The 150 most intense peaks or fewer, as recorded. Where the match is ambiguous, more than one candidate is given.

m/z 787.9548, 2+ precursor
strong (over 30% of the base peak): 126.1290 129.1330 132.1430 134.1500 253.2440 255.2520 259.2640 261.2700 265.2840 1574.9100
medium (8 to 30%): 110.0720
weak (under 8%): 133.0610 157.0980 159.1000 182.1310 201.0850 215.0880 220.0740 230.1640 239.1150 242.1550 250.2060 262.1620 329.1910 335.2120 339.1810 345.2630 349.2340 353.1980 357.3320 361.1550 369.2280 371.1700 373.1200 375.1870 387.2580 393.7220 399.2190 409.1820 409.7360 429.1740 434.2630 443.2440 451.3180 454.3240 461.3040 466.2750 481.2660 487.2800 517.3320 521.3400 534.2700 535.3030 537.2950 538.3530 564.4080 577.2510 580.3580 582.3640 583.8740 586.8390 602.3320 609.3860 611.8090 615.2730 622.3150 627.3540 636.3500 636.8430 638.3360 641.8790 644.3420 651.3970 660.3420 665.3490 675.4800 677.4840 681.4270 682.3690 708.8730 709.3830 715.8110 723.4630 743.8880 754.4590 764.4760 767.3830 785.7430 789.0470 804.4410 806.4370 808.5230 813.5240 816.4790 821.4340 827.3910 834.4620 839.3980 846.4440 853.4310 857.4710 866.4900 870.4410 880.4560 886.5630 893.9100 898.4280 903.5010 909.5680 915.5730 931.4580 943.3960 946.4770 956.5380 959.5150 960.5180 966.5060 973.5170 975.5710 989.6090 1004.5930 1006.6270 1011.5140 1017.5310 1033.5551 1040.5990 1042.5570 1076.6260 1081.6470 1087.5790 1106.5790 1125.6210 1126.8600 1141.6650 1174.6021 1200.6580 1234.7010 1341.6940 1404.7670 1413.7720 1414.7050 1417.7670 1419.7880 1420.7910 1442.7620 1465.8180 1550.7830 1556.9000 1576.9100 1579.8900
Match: (+304.21)-ETMTMILK(+304.21)
Estimated probability: 90%
Not ruled out: none found
Elemental formula: C57[13C]14H125N11[15N]4O19S2
Matched intensity: 42%
Cleavages seen: 7 of 7
Precursor neutral mass: 1573.895 Da
Fragment assignments: 1574.9100 prec+, 129.1330 tag reporter, 134.1500 tag reporter, 132.1430 tag reporter, 126.1290 tag reporter, 451.3180 y1+, 535.3030 b2+, 677.4840 y3+, 1011.5140 b6+, 564.4080 y2+, 767.3830 b4+, 898.4280 b5+, 909.5680 y5+, 808.5230 y4+, 1141.6650 y7+, 1106.5790 b7-H2O+
Likely also present: (+304.21)-TEPTAQQNLALQLAEK(+304.21) [z=3] - 580.3580 y2+, 651.3970 y3+, 764.4760 y4+, 804.4410 b5+, 1174.6021 b8+

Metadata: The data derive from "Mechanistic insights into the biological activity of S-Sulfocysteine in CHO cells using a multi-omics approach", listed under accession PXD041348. The sample derives from Cricetulus griseus. Conditions of this sample: run type: fraction series; strain: CHO-K1 GS; material: cells; extract: tryptic peptides, high pH reversed-phase fraction; fraction: fraction 3. Digested with trypsin. Analysis was carried out on timsTOF Pro.